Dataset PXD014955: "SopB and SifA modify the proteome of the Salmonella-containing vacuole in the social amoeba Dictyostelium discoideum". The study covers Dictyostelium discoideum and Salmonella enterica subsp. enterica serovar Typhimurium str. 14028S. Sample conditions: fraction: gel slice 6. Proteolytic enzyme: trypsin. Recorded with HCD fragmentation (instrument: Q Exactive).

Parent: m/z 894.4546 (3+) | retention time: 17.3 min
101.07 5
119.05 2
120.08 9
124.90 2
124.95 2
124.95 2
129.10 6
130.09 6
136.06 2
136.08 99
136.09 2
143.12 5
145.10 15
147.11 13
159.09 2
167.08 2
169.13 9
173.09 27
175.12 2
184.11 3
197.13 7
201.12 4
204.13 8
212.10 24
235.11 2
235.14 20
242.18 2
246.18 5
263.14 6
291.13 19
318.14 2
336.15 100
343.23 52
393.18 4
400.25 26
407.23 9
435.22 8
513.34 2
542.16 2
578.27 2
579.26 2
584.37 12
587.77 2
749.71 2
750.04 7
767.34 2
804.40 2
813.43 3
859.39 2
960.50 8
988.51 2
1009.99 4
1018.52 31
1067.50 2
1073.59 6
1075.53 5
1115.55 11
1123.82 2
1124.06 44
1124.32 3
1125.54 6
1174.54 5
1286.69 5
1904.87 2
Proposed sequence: TAYVPNPTWGNH[+57.0215]NVIFNDAGIPVK
Confidence: favoured
Identified fragments:
120.08,imm. F
129.10,y(1)-H2O+
130.09,y(1)-NH3+
136.08,imm. Y
145.10,a(2)+
147.11,y(1)+
159.09,imm. W
169.13,internal VP-CO
173.09,b(2)+
184.11,internal PN-CO
197.13,internal VP
212.10,internal PN
235.11,internal AY
235.14,internal YV-CO
246.18,y(2)+
263.14,internal YV
318.14,b(3)-H2O+
336.15,b(3)+
343.23,y(3)+
407.23,y(8)++
435.22,b(4)+
513.34,y(5)+
584.37,y(6)+
1018.52,y(18)++
1073.59,y(10)+
1075.53,y(19)++
1115.55,y(20)-NH3++
1124.06,y(20)++
1286.69,y(12)+